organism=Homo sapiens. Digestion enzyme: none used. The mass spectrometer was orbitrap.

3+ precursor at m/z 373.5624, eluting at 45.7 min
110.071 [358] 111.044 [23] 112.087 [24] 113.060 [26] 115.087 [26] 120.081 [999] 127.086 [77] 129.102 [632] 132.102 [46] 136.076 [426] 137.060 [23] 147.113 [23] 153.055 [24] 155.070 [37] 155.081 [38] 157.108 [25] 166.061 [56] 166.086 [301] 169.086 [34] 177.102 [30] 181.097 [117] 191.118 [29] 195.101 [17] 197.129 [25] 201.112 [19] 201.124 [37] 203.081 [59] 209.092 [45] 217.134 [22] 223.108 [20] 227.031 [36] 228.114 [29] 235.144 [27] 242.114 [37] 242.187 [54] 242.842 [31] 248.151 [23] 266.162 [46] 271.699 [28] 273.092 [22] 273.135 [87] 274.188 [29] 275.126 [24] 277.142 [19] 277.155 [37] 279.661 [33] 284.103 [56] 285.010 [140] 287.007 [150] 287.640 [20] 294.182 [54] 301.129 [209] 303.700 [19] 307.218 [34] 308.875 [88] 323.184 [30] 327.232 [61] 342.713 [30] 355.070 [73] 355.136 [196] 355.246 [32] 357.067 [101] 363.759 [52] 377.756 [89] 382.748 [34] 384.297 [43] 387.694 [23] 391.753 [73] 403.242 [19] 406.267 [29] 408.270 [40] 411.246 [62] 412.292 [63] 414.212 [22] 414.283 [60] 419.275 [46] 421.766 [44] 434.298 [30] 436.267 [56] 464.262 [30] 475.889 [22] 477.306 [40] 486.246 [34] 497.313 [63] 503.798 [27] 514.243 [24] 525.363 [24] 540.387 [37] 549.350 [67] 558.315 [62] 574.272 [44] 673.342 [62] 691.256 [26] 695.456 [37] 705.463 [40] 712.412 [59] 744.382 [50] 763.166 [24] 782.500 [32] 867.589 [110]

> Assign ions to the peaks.
166.086 y1; 294.182 y2; 705.463 y6; 421.766 y7^2; 277.155 b2; 414.212 b3; 712.412 b6; 477.306 b8^2; 323.184 int. HKG; 412.292 int. KGLL; 436.267 int. HKGL; 486.246 int. YHKG; 110.071 imm(H); 120.081 imm(F); 136.076 imm(Y)

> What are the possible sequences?
LYHKGLLKF, probability 85%

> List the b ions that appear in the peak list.
b2, b3, b6 and b8.